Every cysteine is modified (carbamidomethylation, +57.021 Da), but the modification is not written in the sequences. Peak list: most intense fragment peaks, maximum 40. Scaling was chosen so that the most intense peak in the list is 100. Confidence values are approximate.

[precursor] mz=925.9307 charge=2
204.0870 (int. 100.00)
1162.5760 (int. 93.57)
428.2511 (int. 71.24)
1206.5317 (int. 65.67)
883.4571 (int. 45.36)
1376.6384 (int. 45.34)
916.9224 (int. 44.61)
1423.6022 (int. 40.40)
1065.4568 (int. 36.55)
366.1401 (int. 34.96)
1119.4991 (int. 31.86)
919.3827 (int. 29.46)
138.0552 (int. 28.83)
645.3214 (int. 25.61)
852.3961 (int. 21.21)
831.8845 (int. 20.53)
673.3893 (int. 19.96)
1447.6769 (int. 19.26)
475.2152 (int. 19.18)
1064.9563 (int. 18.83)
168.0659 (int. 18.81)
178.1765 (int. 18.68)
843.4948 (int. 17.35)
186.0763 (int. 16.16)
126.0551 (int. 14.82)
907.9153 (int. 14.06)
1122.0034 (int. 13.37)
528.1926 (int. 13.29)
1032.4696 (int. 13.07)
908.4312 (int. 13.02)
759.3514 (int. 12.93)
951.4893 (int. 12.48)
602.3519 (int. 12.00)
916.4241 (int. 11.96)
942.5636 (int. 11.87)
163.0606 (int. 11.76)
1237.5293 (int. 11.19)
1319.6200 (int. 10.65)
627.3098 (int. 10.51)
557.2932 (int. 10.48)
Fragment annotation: 428.2511 (y4); 557.2932 (y5 +E); 759.3514 (y7 +SD); 919.3827 (y8 +C); 1032.4696 (y9 +L); 1119.4991 (y10 +S); 1206.5317 (y11 +S); 1319.6200 (y12 +L); 1376.6384 (y13 +G); 1447.6769 (y14 +A); 831.8845 (y16++ +SQ); 475.2152 (b5); 645.3214 (b7 +GL); 1423.6022 (b14); 627.3098 (b7-H2O); 916.9224 (parent-H2O++)
Putative IDs:
* STSQAGLSSLCSDEPPSK (prob. 0.99)
Formula: C74H123N21O32S; Theoretical neutral mass: 1849.8364 Da; Precursor mass error: +5.7 ppm; Intensity explained: 44%; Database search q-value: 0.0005; From protein: Reticulon-3 (Rtn3, Q9ES97); Position in protein: 64-81; Measured neutral mass: 1849.847 Da; Termini: one end was not made by the enzyme; Order not fixed by the main ion series: S1-T2, S3-Q4, S12-D13, P15-K18

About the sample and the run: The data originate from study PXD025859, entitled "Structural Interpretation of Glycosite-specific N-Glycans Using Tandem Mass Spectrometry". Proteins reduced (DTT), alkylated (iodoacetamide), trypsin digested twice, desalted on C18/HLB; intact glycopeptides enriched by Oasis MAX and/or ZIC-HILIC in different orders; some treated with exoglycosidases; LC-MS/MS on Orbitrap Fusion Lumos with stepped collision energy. Experimental condition: organism: Mus musculus; material: brain; treatment: hexosaminidase. Protease used: trypsin. Instrument and fragmentation method: Orbitrap Fusion Lumos, HCD.